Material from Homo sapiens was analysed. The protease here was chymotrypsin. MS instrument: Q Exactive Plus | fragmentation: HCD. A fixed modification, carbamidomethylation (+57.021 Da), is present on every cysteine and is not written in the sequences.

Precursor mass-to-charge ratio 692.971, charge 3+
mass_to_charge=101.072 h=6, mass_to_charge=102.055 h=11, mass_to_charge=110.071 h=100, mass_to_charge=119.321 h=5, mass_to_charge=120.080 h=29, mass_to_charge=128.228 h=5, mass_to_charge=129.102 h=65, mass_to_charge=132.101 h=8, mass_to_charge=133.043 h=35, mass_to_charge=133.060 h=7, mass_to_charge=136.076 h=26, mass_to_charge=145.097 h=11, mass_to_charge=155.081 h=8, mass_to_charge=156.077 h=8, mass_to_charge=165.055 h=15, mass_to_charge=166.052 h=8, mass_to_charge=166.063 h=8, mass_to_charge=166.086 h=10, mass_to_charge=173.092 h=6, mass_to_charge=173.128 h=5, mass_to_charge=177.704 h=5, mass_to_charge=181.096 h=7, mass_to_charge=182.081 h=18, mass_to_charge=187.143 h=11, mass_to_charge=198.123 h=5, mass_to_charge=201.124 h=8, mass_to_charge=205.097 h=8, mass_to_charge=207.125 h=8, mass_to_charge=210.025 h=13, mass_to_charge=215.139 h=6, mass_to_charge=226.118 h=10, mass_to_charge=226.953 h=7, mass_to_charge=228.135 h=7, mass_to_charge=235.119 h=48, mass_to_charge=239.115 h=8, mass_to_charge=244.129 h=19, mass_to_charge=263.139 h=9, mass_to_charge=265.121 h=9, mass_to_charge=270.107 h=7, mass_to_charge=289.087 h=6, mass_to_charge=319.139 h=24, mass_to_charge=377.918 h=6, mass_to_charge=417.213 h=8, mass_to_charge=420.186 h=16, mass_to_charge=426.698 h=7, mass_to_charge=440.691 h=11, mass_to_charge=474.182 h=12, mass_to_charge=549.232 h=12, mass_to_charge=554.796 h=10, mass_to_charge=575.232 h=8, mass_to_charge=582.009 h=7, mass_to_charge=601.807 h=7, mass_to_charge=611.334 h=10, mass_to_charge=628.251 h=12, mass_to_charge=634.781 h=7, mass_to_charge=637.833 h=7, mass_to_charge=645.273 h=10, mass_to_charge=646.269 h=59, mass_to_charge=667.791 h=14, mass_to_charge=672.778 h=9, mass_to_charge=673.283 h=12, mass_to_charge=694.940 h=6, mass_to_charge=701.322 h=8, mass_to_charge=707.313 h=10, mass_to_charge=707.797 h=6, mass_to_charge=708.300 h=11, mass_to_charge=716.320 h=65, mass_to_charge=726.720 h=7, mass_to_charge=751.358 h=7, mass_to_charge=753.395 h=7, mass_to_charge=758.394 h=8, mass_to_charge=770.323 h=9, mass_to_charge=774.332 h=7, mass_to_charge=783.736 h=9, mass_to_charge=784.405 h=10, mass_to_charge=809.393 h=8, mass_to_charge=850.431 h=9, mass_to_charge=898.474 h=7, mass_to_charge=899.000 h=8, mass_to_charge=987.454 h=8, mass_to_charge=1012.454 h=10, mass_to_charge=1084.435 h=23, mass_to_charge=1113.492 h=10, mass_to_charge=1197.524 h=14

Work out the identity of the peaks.
102.055: imm. E | 110.071: imm. H | 120.080: imm. F | 133.043: imm. C(cam) | 136.076: imm. Y | 145.097: a2 | 155.081: b2-H2O | 173.092: b2 | 182.081: y1 | 207.125: PH-CO internal | 235.119: PH internal | 239.115: TH internal | 244.129: DK internal | 270.107: b3-H2O | 319.139: y2 | 420.186: y3 | 440.691: b8++ | 474.182: DKN[Deamidated]D internal | 549.232: y4 | 628.251: b6-H2O | 646.269: b6 | 667.791: y10++ | 707.313: y11-H2O++ | 708.300: b12++ | 716.320: y11++ | 770.323: PHLCDF internal | 809.393: y6 | 1084.435: y8 | 1197.524: y9

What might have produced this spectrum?
ATDKN[Deamidated]DPHLCDFIETHY
Match confidence: fairly high

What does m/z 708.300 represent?
m/z 708.300 is b12++: the first 12 residues (ATDKNDPHLCDF), charge 2+.

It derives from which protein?
Ferritin heavy chain (FTH1, P02794), residues 122 to 138.

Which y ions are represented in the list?
y1, y2, y3, y4, y6, y8, y9, y10 and y11.